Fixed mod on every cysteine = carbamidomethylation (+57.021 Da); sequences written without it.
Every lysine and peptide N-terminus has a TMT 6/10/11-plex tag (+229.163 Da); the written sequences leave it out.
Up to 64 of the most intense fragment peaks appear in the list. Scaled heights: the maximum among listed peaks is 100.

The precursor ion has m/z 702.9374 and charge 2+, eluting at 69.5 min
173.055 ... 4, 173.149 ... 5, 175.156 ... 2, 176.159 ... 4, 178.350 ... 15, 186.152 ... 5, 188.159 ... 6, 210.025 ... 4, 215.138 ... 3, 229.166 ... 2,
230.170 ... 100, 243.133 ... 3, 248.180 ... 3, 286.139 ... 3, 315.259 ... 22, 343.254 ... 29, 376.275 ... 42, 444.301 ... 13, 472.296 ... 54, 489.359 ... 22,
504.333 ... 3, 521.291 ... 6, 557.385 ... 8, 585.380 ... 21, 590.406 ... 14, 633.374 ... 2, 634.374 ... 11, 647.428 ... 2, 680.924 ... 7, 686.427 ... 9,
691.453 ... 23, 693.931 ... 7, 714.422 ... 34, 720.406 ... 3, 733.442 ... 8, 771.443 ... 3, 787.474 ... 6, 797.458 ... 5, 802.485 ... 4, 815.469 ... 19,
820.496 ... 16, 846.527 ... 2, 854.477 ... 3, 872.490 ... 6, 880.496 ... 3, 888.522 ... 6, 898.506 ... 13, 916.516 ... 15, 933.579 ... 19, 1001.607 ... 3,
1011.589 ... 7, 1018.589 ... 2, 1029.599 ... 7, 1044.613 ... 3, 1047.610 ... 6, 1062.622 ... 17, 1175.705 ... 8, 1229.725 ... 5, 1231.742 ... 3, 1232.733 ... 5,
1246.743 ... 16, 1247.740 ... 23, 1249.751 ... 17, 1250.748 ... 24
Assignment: LELETTLK
Certainty: almost certain
Modified residues: only the fixed ones | Precursor mass error: -2.8 ppm | Matched intensity: 71% | Bond coverage: 7 of 7 | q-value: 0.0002
Explained peaks: {"y1": 376.275, "y2": 489.359, "y3": 590.406, "y4": 691.453, "y5": 820.496, "y6": 933.579, "y7": 1062.622, "b1": 343.254, "b2": 472.296, "b3": 585.380, "b4": 714.422, "b5": 815.469, "b6": 916.516, "b7": 1029.599, "y5-H2O": 802.485, "y7-H2O": 1044.613, "b5-H2O": 797.458, "b6-H2O": 898.506, "b7-H2O": 1011.589, "a1": 315.259, "a2": 444.301, "a3": 557.385, "a4": 686.427, "a5": 787.474, "a6": 888.522, "a7": 1001.607, "precursor-H2O++": 693.931, "internal TL": 215.138, "internal EL": 243.133, "cleaved tag": 230.170}

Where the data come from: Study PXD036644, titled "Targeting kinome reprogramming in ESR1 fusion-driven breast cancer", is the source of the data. Organisms in this study: Homo sapiens and Mus musculus. Cryo-pulverized tumors lysed in 8M urea, LysC/trypsin digested, TMT11 labelled, high-pH RP fractionated (96 to 25 fractions); Fe-NTA phosphopeptide enrichment; Easy-nLC 1200 with Orbitrap Fusion Lumos, HCD. Experimental condition: material: patient-derived xenograft tumor; clinical group: ER-positive breast cancer; fraction: 04. Proteins were proteolysed with trypsin. The experiment used HCD for fragmentation.